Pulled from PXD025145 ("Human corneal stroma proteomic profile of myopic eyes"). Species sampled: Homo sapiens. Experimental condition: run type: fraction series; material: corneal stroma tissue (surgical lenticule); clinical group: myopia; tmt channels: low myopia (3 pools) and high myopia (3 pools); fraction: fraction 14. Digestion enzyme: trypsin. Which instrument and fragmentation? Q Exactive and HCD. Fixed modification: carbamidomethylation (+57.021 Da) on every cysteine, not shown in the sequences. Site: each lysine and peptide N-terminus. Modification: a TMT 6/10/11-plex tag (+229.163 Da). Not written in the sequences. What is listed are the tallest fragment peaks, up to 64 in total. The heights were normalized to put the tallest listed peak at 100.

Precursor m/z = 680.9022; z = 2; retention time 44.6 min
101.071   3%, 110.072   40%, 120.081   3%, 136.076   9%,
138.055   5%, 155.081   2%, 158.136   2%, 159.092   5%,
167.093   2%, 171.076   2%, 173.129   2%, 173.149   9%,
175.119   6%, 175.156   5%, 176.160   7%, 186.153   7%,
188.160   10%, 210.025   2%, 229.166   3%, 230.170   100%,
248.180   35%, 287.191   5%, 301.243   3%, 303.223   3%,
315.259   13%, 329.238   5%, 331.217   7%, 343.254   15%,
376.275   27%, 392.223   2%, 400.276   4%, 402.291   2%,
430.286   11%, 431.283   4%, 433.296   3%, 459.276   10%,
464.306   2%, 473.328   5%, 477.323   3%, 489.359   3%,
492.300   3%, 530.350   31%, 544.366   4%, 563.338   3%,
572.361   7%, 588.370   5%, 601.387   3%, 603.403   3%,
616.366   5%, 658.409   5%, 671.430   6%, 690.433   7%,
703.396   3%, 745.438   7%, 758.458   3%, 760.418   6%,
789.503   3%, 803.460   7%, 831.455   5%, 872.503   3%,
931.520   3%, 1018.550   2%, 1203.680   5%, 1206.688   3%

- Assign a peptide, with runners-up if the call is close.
  LSWSGAPGK, 0.99

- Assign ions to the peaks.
  159.092 Imm-W | 230.170 whole tag | 315.259 a1+ | 343.254 b1+ | 376.275 y1+ | 402.291 a2+ | 430.286 b2+ | 433.296 y2+ | 530.350 y3+ | 588.370 a3+ | 601.387 y4+ | 616.366 b3+ | 658.409 y5+ | 703.396 b4+ | 745.438 y6+ | 760.418 b5+ | 803.460 a6+ | 831.455 b6+ | 931.520 y7+ | 1018.550 y8+

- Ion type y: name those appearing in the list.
  y1, y2, y3, y4, y5, y6, y7 and y8.